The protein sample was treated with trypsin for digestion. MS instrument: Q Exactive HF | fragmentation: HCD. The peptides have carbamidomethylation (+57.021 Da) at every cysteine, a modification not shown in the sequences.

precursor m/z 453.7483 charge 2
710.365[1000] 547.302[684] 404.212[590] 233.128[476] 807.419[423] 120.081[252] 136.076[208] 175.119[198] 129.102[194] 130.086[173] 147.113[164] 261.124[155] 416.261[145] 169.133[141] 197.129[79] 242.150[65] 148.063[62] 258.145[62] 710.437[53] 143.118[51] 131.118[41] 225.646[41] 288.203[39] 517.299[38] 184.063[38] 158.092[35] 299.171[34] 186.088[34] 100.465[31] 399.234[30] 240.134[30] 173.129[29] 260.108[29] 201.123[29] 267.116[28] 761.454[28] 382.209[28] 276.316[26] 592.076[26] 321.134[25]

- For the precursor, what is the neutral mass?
  Neutral mass = 2 × (m/z − 1.00728) = 905.482 Da.

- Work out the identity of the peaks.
  y1 +R 175.12 | y2 +I 288.20 | y3 +Q 416.26 | y4 +M 547.30 | y5 +Y 710.37 | y6 +P 807.42 | y6++ 404.21 | b2 +VP 197.13 | y1-NH3 158.09 | y3-NH3 399.23 | a2 169.13 | int(PY-CO) 233.13 | int(QI) 242.15 | int(MQ) 260.11 | int(PY) 261.12 | imm Y 136.08

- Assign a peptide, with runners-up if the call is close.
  {"VPYMQIR": 0.99}